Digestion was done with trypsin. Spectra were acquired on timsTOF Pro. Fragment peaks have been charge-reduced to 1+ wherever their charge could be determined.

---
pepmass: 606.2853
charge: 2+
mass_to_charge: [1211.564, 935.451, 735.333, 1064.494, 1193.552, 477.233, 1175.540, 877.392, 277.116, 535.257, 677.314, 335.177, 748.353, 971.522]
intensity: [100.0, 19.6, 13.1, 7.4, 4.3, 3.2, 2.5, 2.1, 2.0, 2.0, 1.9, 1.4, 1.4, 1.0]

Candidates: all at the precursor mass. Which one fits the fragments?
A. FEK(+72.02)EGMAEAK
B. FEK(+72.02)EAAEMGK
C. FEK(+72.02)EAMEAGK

Candidate B.

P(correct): 90%
Marked peaks:
| m/z | ion |
|---|---|
| 335.177 | y(3) |
| 535.257 | y(5) |
| 735.333 | y(7) |
| 935.451 | y(8) |
| 1064.494 | y(9) |
| 277.116 | b(2) |
| 477.233 | b(3) |
| 677.314 | b(5) |
| 748.353 | b(6) |
| 877.392 | b(7) |
| 1211.564 | precursor |